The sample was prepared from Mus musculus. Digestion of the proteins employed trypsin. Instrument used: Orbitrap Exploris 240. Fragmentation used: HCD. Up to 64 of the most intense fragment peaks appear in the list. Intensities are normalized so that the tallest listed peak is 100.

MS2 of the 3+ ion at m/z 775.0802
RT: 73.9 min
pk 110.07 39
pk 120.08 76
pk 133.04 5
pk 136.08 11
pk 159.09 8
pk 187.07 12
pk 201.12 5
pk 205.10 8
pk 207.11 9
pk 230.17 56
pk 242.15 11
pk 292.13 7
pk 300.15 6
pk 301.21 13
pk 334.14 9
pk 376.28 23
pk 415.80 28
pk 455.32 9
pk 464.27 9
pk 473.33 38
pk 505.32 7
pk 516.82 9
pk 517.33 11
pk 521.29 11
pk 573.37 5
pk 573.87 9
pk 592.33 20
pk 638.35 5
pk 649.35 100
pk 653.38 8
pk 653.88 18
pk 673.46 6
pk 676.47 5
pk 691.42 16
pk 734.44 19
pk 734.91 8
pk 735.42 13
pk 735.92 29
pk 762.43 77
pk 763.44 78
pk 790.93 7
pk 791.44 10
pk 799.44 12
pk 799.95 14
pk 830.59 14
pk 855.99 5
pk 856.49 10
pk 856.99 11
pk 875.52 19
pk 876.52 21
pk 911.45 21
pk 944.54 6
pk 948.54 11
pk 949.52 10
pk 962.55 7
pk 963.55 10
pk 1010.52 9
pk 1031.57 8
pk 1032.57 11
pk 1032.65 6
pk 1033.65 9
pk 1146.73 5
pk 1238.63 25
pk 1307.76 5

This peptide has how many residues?
It has 16 residues.

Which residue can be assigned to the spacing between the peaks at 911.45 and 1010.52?
Delta = 99.07; match: valine (V) (residue mass 99.07).

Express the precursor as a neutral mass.
Applying (m/z − 1.00728) × 3 yields 2322.219 Da.

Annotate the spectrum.
376.28 (y1), 505.32 (y2), 691.42 (y4), 948.54 (y6), 638.35 (b3), 911.45 (b6), 1010.52 (b7), 1238.63 (b9), 110.07 (imm. H), 120.08 (imm. F), 159.09 (imm. W), 230.17 (cleaved tag)

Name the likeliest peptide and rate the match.
(+229.16)-FNFASDVIDHWASVEK(+229.16)
Est. probability: 90%
Looks chimeric with: (+229.16)-AYGAGLLSSFGELQYC(+57.02)LSDK(+229.16)PK(+229.16) [z=4] - 464.27 (b2), 473.33 (y2), 521.29 (b3), 592.33 (b4), 649.35 (b5), 830.59 (y3), 875.52 (b7), 1032.65 (y5)